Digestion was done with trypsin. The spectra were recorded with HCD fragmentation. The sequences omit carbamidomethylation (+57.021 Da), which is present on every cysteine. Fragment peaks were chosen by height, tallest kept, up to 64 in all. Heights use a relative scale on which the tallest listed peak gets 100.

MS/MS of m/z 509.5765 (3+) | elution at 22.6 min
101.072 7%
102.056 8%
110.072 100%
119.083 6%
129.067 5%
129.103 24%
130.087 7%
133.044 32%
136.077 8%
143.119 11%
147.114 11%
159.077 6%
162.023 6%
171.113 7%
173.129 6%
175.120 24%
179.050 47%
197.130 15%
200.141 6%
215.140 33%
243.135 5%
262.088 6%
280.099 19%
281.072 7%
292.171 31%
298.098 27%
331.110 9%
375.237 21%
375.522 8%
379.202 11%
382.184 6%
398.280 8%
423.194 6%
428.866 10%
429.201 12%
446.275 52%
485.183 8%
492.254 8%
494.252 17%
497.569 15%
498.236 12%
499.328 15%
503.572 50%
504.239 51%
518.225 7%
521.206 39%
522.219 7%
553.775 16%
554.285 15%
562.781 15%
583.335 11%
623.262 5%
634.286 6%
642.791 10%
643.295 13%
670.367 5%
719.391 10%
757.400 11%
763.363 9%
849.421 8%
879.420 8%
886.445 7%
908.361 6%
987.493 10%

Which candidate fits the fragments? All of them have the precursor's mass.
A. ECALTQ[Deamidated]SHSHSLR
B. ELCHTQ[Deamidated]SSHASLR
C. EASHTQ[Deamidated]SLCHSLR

It is B, ELCHTQ[Deamidated]SSHASLR.

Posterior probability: 99%
Peaks accounted for: 110.07 = immonium H; 446.28 = y4+; 503.57 = prec-H2O+++; 215.14 = a2+; 133.04 = immonium C(cam); 292.17 = y5++; 298.10 = CH internal; 175.12 = y1+; 375.24 = y3+; 494.25 = y9++; 553.78 = y10-H2O++; 562.78 = y10++; 643.30 = y11++ M+1; 429.20 = y11+++ M+1; 757.40 = y7+; 583.34 = y5+; 379.20 = y7++; 642.79 = y11++; 428.87 = y11+++; 987.49 = y9+; 102.06 = a1+; 375.52 = y10+++; 886.45 = y8+; 522.22 = b4-H2O+; 634.29 = y11-NH3++; 159.08 = AS internal; 623.26 = b5-H2O+; 670.37 = y6+; 243.14 = b2+